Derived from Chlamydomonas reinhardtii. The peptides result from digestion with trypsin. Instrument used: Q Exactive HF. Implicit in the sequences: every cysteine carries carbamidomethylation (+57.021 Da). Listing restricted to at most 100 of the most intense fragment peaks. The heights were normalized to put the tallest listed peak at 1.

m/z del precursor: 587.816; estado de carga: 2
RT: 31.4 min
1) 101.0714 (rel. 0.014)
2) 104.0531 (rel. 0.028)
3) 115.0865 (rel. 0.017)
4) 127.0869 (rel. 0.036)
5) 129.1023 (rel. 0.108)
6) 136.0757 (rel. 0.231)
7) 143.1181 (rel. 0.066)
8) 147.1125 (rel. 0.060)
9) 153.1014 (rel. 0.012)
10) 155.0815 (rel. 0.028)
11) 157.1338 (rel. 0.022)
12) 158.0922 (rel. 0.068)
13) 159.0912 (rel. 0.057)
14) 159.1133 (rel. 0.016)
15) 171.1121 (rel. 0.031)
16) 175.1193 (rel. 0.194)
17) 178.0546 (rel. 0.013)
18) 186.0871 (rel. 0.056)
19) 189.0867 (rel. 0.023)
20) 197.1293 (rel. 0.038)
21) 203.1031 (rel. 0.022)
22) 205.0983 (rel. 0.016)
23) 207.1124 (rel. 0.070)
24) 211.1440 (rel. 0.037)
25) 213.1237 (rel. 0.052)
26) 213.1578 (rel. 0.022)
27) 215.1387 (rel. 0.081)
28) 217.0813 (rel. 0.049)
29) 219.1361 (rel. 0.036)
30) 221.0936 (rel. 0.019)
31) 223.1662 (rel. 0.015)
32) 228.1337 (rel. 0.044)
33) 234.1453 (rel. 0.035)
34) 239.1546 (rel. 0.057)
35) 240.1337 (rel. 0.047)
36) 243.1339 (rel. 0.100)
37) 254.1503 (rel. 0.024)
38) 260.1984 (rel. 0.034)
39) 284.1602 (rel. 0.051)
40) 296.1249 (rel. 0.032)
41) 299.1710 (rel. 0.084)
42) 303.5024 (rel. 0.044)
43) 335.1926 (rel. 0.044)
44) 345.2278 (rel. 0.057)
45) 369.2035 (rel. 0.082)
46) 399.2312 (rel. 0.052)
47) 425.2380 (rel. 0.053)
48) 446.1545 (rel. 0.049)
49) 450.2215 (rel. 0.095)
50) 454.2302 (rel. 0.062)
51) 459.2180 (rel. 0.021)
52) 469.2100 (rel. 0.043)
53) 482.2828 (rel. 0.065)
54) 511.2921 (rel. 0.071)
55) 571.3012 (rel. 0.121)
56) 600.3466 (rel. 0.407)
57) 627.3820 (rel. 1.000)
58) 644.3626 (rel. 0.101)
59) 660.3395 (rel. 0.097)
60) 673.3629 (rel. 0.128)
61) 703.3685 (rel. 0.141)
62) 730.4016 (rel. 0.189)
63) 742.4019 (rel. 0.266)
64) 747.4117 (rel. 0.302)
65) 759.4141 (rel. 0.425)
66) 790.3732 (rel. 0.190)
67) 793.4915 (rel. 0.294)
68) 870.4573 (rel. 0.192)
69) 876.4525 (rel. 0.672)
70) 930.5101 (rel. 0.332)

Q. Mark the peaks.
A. {"y(1) +R": 175.1193, "y(3) +AV": 345.2278, "y(6) +PGT": 600.3466, "y(7) +F": 747.4117, "y(8) +E": 876.4525, "b(2) +NA": 186.0871, "b(3) +I": 299.1710, "a(2)": 158.0922}

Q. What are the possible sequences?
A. NAIEFPGTAVR
Certainty: 98%
Could also be: none